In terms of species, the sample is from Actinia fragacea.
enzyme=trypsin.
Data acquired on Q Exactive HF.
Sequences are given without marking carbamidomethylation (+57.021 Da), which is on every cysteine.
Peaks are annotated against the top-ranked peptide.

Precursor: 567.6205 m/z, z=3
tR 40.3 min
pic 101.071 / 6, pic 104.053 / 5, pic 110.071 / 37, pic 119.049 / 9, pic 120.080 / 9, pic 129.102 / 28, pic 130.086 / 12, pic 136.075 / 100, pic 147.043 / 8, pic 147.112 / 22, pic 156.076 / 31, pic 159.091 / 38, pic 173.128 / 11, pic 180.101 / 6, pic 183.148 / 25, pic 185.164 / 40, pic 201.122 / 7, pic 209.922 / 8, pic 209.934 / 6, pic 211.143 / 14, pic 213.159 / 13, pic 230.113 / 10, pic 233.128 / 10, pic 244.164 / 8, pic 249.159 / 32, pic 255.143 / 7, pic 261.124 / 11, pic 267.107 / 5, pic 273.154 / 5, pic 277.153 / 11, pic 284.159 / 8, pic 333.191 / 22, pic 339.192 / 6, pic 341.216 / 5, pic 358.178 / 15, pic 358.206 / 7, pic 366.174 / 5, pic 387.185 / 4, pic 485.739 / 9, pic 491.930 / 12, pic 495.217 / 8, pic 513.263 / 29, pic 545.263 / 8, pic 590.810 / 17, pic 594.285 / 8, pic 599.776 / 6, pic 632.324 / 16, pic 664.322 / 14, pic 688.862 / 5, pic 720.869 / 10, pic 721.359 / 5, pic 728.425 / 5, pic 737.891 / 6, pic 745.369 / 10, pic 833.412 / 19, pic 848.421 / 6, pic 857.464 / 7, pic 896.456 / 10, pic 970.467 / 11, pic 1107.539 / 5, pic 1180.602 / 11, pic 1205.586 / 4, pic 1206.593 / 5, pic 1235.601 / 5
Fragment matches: 104.053 = imm(M), 110.071 = imm(H), 129.102 = y1-H2O, 130.086 = y1-NH3, 136.075 = imm(Y), 147.112 = y1, 159.091 = imm(W), 183.148 = PI-CO internal, 211.143 = PI internal, 233.128 = a2, 261.124 = b2, 333.191 = y2, 358.178 = PIM[+15.9949] internal, 485.739 = y9++, 513.263 = y14+++, 590.810 = y11++, 599.776 = b11++, 632.324 = y12-CH4SO++, 664.322 = y12++, 688.862 = y13-CH4SO++, 720.869 = y13++, 833.412 = y8, 970.467 = y9, 1180.602 = y11, 1205.586 = b12-CH4SO, 1206.593 = b12-CH4SO M+1
Peptide call: YPIM[+15.9949]PIHGEGSAVWK
Probability: 0.99
Modifications: oxidation on M4
Formula: C79H117N19O21S
Theoretical neutral mass: 1699.8392 Da
Explained intensity: 58%
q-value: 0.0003
Precursor neutral mass: 1699.840 Da
Residues the ladder does not order: P5-I6, G8-S11, A12-V13